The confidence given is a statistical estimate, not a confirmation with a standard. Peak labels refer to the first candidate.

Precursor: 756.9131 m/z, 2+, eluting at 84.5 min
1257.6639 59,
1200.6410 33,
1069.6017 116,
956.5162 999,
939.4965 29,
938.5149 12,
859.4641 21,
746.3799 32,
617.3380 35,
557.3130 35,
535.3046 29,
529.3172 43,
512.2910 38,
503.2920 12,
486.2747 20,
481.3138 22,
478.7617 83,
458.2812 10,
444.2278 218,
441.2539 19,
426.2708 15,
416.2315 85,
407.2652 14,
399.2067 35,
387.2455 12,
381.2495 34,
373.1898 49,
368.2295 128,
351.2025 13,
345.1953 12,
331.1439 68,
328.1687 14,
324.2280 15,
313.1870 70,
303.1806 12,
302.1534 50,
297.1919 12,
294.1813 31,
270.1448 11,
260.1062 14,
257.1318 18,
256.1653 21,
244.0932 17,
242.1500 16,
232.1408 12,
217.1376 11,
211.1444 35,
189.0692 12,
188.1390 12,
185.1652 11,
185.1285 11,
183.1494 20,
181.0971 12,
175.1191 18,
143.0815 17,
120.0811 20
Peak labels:
175.1191,y1
232.1408,y2
303.1806,y3
503.2920,y5
617.3380,y6
746.3799,y7
859.4641,y8
956.5162,y9
478.7617,y9^2
1069.6017,y10
535.3046,y10^2
1200.6410,y11
1257.6639,y12
143.0815,b2
256.1653,b3
313.1870,b4
444.2278,b5
557.3130,b6
938.5149,y9-H2O
939.4965,y9-NH3
416.2315,a5
529.3172,a6
183.1494,IP-CO internal
185.1285,AL internal
189.0692,GM internal
211.1444,IP internal
242.1500,ALG internal
244.0932,EN internal
302.1534,LGM internal
324.2280,IPI internal
373.1898,ALGM internal
399.2067,GMIP internal
Match: AALGMIPIENSIAGR (99%)
PTMs: none
Formula: C65H113N19O20S
Calculated mass: 1511.8130 Da
Precursor mass error: -0.9 ppm
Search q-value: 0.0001
Residues whose order the peaks leave open: S11-I12

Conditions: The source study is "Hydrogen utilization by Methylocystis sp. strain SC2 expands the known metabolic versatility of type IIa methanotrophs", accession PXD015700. The sample was obtained from Methylocystis hydrogenophila. Experimental condition: strain: SC2; material: cells. Peptides were generated by digestion with trypsin. Instrument: Q Exactive.